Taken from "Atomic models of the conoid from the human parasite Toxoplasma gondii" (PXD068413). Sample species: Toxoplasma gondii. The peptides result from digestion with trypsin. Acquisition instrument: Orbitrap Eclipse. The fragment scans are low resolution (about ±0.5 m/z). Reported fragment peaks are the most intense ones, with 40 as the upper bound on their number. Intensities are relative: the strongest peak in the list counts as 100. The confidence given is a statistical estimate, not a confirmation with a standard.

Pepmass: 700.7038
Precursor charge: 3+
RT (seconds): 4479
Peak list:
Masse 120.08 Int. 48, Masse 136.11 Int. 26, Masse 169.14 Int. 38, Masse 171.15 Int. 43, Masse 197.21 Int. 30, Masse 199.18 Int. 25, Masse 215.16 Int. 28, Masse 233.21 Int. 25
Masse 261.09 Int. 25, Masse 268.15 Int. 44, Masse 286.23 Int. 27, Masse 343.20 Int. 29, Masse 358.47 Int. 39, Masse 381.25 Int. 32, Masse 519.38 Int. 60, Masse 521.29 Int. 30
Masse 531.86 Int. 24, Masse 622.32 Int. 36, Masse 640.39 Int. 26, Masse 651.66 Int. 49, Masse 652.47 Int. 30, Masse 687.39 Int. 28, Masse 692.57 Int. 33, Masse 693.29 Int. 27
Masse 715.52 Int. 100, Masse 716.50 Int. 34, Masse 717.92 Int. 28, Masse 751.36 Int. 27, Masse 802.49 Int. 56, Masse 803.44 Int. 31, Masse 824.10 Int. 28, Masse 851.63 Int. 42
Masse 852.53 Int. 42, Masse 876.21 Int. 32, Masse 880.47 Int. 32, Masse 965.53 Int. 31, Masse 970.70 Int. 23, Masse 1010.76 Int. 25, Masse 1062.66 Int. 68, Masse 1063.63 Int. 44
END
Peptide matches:
1) VVSLPAGPSETPYSPVSSLGR (prob. 90%)
Elemental formula: C93H150N24O31
Error: -0.1 ppm
Matched intensity: 49%
Taxon: Toxoplasma gondii
Measured neutral mass: 2099.090 Da
Residues whose order the peaks leave open: P5-T11, P15-V16, S17-R21
Explained peaks: 136.11 -> imm(Y), 171.15 -> a2, 199.18 -> b2, 215.16 -> y2-NH3, 286.23 -> b3, 358.47 -> y7(2+), 519.38 -> y5, 531.86 -> y10(2+), 693.29 -> b14(2+), 715.52 -> y7, 716.50 -> y7+i, 802.49 -> y8, 803.44 -> y8+i, 851.63 -> y17(2+), 965.53 -> y9, 1062.66 -> y10, 1063.63 -> y10+i